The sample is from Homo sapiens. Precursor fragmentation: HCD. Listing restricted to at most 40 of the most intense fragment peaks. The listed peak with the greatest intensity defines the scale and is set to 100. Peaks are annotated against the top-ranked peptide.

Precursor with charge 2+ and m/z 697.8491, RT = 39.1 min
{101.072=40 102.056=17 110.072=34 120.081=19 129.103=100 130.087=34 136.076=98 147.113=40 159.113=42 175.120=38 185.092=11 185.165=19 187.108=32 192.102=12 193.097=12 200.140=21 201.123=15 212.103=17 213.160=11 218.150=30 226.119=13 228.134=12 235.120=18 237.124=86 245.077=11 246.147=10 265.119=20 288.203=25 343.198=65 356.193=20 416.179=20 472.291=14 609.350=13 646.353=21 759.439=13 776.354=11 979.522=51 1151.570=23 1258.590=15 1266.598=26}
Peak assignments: 175.120 y1 +R, 288.203 y2 +L, 646.353 y6, 759.439 y7 +I, 979.522 y9 +GY, 1151.570 y11 +GN(deam), 1266.598 y12 +D, 416.179 b4, 226.119 b2-H2O, 343.198 internal ISAA, 102.056 immonium E, 136.076 immonium Y
Leading candidate: KDGN(deam)GYISAAELR
Confidence: 0.99
Modified residues: deamidation on N4
Elemental formula: C59H95N17O22
Calculated mass: 1393.6838 Da
Intensity explained: 36%
Cleavages seen: 7 of 12
Measured neutral mass: 1393.684 Da
Order not fixed by the main ion series: G3-N4, G5-Y6, S8-E11